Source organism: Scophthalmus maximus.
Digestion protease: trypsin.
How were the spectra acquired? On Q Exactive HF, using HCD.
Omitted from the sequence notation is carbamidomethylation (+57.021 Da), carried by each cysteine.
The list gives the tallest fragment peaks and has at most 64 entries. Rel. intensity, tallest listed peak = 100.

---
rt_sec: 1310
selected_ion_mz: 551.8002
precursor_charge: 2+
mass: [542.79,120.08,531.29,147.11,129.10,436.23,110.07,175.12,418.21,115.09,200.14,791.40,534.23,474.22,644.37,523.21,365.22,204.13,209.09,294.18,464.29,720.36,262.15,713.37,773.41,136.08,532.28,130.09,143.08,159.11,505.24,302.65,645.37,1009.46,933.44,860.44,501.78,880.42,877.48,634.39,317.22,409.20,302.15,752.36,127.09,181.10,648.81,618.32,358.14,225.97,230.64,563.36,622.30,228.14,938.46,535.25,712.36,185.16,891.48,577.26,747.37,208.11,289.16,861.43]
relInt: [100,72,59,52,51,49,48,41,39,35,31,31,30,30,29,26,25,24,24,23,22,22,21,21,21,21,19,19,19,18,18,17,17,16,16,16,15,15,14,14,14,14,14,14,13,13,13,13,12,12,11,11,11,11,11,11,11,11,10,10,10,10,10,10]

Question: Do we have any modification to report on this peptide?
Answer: No, nothing to report.

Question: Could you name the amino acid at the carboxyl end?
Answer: Lysine (K)

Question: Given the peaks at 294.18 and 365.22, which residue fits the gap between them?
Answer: Spacing 71.04 -> alanine (A), residue mass 71.04.

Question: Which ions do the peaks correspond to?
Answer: 120.08 -> Imm-F, 129.10 -> y1-H2O, 130.09 -> y1-NH3, 147.11 -> y1, 208.11 -> b2-H2O, 209.09 -> b2-NH3, 294.18 -> y2, 365.22 -> y3, 464.29 -> y4, 523.21 -> b5-NH3, 542.79 -> p-H2O²⁺, 634.39 -> y6, 720.36 -> b7-H2O, 791.40 -> b8-H2O, 860.44 -> y8-NH3, 877.48 -> y8

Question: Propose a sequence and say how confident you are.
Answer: QPENAVVAFK [firm, 99%]
Likely also present: AATLHEEQELLNER [z=3] - 143.08 -> b2, 175.12 -> y1, 418.21 -> y3, 531.29 -> y4, 644.37 -> y5, 752.36 -> b7, 880.42 -> b8, 1009.46 -> b9